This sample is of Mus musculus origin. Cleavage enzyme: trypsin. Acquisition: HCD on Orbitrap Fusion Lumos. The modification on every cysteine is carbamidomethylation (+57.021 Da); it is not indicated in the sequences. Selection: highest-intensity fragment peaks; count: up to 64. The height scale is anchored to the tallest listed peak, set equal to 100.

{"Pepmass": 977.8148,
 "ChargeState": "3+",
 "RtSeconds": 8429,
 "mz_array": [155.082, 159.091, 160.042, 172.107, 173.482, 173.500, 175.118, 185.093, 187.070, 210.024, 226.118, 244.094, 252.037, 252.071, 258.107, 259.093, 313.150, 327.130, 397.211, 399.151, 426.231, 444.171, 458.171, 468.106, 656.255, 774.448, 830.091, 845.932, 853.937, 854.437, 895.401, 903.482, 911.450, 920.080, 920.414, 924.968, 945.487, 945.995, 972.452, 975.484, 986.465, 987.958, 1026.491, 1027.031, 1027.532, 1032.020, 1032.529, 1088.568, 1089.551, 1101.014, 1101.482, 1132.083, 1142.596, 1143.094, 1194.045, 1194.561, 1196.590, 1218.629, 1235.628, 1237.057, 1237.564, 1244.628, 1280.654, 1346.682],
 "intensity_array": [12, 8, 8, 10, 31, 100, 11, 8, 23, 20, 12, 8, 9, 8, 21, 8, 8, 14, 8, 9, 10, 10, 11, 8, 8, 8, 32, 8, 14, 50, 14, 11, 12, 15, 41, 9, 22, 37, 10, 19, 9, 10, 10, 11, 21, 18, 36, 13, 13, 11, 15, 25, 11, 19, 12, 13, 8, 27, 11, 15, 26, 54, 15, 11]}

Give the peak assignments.
y1 (175.118), y6 (774.448), y7 (903.482), y8 (1032.529), y10 (1218.629), y11 (1346.682), y15^2 (924.968), y16^2 (975.484), y17^2 (1032.020), y18^2 (1088.568), y19^2 (1132.083), y21^2 (1244.628), b2 (187.070), b3 (244.094), b5 (444.171), y21-H2O^2 (1235.628), int GEA (258.107), int PQS (313.150), int PQSL (426.231)

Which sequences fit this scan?
GEGEAPQSLLTMEEIQSVEETQIKER
Match probability: 0.99

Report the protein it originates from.
Beta-adrenergic receptor kinase 1 (Grk2, Q99MK8), residues 592 to 617.

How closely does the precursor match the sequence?
Computed m/z 977.8132, giving +1.6 ppm error.